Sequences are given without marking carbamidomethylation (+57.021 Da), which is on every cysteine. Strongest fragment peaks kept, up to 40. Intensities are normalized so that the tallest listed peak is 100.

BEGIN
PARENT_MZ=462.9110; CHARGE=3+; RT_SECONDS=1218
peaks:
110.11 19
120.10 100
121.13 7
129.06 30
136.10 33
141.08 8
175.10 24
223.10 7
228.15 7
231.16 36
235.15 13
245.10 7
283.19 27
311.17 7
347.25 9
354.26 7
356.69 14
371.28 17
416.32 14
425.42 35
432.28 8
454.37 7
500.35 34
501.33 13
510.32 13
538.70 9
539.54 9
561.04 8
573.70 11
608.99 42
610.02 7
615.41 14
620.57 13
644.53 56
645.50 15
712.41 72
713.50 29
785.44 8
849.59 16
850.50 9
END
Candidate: FYVKHPDEPVR
Match confidence: very strong
Alternative assignments: -
Mass error: +1.4 ppm; Bonds covered: 8 of 10; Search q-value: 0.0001; Protein: Uncharacterized protein (TGME49_227000, S8F125); Order not shown by the fragments: V3-K4, P9-V10
Ions assigned: {"imm. H": 110.11, "imm. F": 120.10, "imm. Y": 136.10, "y1": 175.10, "a2": 283.19, "b2": 311.17, "y3-NH3": 354.26, "y6++": 356.69, "y3": 371.28, "y7-H2O++": 416.32, "y7++": 425.42, "y4": 500.35, "y4 M+1": 501.33, "a4": 510.32, "y9++": 538.70, "y5": 615.41, "y10++": 620.57, "y6": 712.41, "y6 M+1": 713.50, "y7": 849.59, "y7 M+1": 850.50}

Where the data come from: The sample comes from Toxoplasma gondii. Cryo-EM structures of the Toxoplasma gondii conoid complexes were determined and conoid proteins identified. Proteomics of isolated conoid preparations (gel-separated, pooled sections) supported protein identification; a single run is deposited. The digesting enzyme was trypsin. Mass spectrometer used: Orbitrap Eclipse. Fragment m/z values are accurate only to about 0.5.